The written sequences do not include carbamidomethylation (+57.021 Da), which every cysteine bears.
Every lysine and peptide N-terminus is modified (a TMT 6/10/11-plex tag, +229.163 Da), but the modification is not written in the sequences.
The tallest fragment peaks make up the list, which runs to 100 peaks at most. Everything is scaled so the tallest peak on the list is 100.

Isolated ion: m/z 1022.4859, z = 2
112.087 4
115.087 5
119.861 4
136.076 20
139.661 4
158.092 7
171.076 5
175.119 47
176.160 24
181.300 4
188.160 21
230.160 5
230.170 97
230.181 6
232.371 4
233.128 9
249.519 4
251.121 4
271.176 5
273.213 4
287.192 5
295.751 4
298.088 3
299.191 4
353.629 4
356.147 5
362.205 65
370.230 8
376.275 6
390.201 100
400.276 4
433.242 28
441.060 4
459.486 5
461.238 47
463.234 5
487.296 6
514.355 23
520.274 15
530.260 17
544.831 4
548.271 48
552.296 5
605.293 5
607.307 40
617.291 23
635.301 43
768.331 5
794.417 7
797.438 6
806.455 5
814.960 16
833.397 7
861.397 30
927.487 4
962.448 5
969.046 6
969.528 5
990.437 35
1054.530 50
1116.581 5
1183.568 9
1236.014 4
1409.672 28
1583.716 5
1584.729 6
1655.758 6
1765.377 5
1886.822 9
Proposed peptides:
1. CASSPEEPYSGYAGALR (prob. 99%)
Chemical formula: C85[13C]4H135N22[15N]O30S
Calculated mass: 2042.9570 Da
Mass error: +0.1 ppm
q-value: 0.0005
Protein: Lactotransferrin (Ltf, P08071)
Position in protein: 199-215
Observed mass: 2042.957 Da
Order taken from the database: P5-E6, P8-Y9, S10-Y12, A13-L16
Peaks accounted for: immonium R-NH3 (112.087) | immonium Y (136.076) | y1-NH3 (158.092) | y1 (175.119) | whole tag (230.170) | y2-NH3 (271.176) | int PEE (356.147) | a1 (362.205) | b1 (390.201) | a2 (433.242) | b2 (461.238) | y5 (487.296) | a3 (520.274) | b3-H2O (530.260) | b3 (548.271) | a4 (607.307) | b4-H2O (617.291) | b4 (635.301) | y8 (794.417) | a6 (833.397) | b6 (861.397) | a7 (962.448) | b7 (990.437) | y10 (1054.530) | y11 (1183.568) | y13 (1409.672) | y15 (1583.716) | y15 13C (1584.729)

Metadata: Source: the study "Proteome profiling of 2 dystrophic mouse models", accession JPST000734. The sample material stems from Mus musculus. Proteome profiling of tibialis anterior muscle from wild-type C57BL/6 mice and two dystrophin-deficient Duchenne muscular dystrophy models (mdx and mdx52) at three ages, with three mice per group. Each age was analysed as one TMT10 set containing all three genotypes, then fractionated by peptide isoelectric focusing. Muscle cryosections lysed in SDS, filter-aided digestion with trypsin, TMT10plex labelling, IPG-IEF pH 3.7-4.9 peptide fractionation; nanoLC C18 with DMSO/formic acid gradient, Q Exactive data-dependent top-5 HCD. Conditions of this sample: strain: C57BL/6 background; material: tibialis anterior muscle; health: mixed: healthy and Duchenne muscular dystrophy models; multiplexed genotypes: wild type, mdx, mdx52 (3 mice each); fraction: IEF fraction 52. Protein cleavage by trypsin. Acquired on Q Exactive with HCD.